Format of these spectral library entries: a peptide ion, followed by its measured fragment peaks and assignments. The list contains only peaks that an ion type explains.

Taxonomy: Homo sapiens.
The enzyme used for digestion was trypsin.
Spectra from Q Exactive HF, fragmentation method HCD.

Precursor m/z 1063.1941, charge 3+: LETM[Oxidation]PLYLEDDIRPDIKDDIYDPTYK
129.103 / 0.180 y(1)-18, 130.087 / 0.082 y(1)-17, 136.076 / 0.155 imm. Y, 147.113 / 0.167 y(1), 215.139 / 0.178 a(2),
231.081 / 0.091 internal TM[Oxidation]-18, 243.134 / 0.304 b(2), 249.092 / 0.247 internal TM[Oxidation], 310.177 / 0.093 y(2), 326.172 / 0.205 b(3)-18,
344.186 / 0.247 b(3), 374.208 / 0.109 internal PLY, 473.211 / 0.203 b(4)-18, 490.272 / 0.119 y(4)-18, 491.220 / 0.170 b(4),
508.278 / 1.000 y(4), 623.307 / 0.102 y(5), 899.453 / 0.086 y(7), 926.473 / 0.236 y(15)(2+), 983.984 / 0.111 y(16)(2+),
1014.472 / 0.102 y(8), 1106.016 / 0.116 y(18)(2+), 1162.573 / 0.270 y(19)(2+), 1244.096 / 0.284 y(20)(2+), 1272.600 / 0.112 b(11)-64,
1300.637 / 0.144 y(21)(2+), 1340.173 / 0.138 y(22)-18(2+), 1340.650 / 0.144 b(22)(2+), 1349.164 / 0.878 y(22)(2+)
Confidence: 0.99

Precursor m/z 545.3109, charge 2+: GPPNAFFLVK
120.081 / 0.323 imm. F, 127.087 / 1.000 a(2), 129.103 / 0.164 y(1)-18, 130.087 / 0.093 y(1)-17, 147.113 / 0.181 y(1),
155.082 / 0.467 b(2), 246.181 / 0.063 y(2), 283.142 / 0.077 internal PNA, 359.268 / 0.032 y(3), 366.184 / 0.055 internal AFF,
506.336 / 0.055 y(4), 516.799 / 0.066 y(9)(2+), 577.279 / 0.100 internal PNAFF, 653.401 / 0.040 y(5), 690.363 / 0.132 internal PNAFFL,
724.443 / 0.064 y(6), 838.487 / 0.096 y(7), 935.540 / 0.545 y(8)
Confidence: 0.99

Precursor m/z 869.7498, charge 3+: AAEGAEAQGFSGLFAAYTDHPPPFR
101.072 / 0.259 imm. Q, 102.056 / 0.265 imm. E, 110.072 / 0.266 imm. H, 115.087 / 0.142 a(2), 120.081 / 1.000 imm. F,
136.076 / 0.629 imm. Y, 143.082 / 0.213 b(2), 175.120 / 0.311 y(1), 258.110 / 0.252 internal AEG, 272.127 / 0.150 b(3),
329.146 / 0.180 b(4), 516.294 / 0.154 y(4), 613.349 / 0.793 y(5), 709.844 / 0.153 y(12)(2+), 750.401 / 0.194 y(6),
757.376 / 0.203 y(13)-18(2+), 838.413 / 0.225 y(15)(2+), 940.466 / 0.289 y(17)(2+), 995.981 / 0.163 y(18)-17(2+), 1040.013 / 0.221 y(19)(2+),
1104.528 / 0.155 y(20)(2+), 1129.529 / 0.220 y(9), 1200.576 / 0.182 y(10), 1253.612 / 0.238 y(11)-18, 1418.662 / 0.183 y(12)
Confidence: 0.99